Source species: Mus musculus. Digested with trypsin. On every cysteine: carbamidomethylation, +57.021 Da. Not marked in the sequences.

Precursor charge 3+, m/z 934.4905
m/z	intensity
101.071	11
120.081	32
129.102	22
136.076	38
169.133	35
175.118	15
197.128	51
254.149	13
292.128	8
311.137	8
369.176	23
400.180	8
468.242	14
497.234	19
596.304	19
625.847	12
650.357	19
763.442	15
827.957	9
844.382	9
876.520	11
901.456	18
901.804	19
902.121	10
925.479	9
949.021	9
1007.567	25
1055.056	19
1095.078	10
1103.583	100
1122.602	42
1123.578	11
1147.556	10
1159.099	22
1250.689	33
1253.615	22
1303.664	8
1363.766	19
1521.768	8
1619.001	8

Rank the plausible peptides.
VPVGDQPPDIEYQIKDMILQFISR
Assignment confidence: 0.99

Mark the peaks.
101.071: imm Q; 120.081: imm F; 136.076: imm Y; 169.133: a2; 175.118: y1; 197.128: b2; 254.149: internal PVG; 292.128: internal YQ; 369.176: internal PVGD; 400.180: internal VGDQ; 468.242: b5; 497.234: internal PVGDQ; 596.304: b6; 625.847: y10++; 650.357: y5; 763.442: y6; 827.957: y13++; 876.520: y7; 949.021: y15++; 1007.567: y8; 1055.056: y17++; 1095.078: y18-NH3++; 1103.583: y18++; 1122.602: y9; 1147.556: b11; 1159.099: y19-NH3++; 1250.689: y10; 1253.615: y21++; 1363.766: y11

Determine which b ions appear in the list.
b2, b5, b6 and b11.

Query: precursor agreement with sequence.
By calculation the m/z is 934.4896, which means an error of +1.0 ppm.